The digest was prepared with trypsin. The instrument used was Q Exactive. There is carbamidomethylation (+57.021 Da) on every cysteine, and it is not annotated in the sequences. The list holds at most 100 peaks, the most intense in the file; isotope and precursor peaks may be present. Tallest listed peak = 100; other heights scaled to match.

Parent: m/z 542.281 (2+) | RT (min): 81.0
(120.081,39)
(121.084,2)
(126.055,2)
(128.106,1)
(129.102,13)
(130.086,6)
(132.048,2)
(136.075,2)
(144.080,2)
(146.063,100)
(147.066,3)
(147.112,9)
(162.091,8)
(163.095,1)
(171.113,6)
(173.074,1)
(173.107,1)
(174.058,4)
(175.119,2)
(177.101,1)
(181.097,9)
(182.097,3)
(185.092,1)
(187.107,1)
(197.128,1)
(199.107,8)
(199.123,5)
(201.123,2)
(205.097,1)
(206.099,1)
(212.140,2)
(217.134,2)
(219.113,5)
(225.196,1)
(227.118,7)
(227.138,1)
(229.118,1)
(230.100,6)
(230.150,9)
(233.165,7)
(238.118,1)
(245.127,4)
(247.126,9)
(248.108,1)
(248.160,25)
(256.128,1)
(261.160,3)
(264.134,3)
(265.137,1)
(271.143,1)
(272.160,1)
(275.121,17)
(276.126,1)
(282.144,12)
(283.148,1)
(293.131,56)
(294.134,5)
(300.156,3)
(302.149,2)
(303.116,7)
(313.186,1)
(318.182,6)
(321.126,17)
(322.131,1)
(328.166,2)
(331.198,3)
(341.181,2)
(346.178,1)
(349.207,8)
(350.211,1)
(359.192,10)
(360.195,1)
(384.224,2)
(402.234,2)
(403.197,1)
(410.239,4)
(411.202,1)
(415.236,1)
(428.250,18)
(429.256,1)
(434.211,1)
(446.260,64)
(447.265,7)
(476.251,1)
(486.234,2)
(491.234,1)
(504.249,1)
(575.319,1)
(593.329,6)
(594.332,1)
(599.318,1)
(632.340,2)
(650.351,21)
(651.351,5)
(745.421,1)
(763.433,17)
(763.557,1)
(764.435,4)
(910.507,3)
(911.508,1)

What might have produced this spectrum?
[Delta:H(2)C(2)]-M[Oxidation]FLGFPTTK
Certainty: 90%

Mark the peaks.
120.081: Imm-F, 121.084: Imm-F iso1, 129.102: y1-H2O, 130.086: y1-NH3, 146.063: a1, 147.066: a1 iso1, 147.112: y1, 171.113: LG internal, 174.058: b1, 177.101: GF-CO internal, 181.097: PT-H2O internal, 199.107: PT internal, 205.097: GF internal, 217.134: FP-CO internal, 230.150: y2-H2O, 233.165: FL-CO internal, 245.127: FP internal, 248.160: y2, 261.160: FL internal, 282.144: PTT-H2O internal, 283.148: PTT-H2O internal iso1, 293.131: a2, 294.134: a2 iso1, 300.156: PTT internal, 302.149: GFP internal, 303.116: b2-H2O, 318.182: FLG internal, 321.126: b2, 322.131: b2 iso1, 328.166: FPT-H2O internal, 331.198: y3-H2O, 346.178: FPT internal, 349.207: y3, 350.211: y3 iso1, 403.197: GFPT internal, 415.236: LGFP internal, 428.250: y4-H2O, 429.256: y4-H2O iso1, 434.211: b3, 446.260: y4, 447.265: y4 iso1, 491.234: b4, 575.319: y5-H2O, 593.329: y5, 594.332: y5 iso1, 632.340: y6-H2O, 650.351: y6, 651.351: y6 iso1, 745.421: y7-H2O, 763.433: y7, 764.435: y7 iso1, 910.507: y8, 911.508: y8 iso1

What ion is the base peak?
mz=146.063; ion=a1; description=the first residue (M), charge 1+, minus CO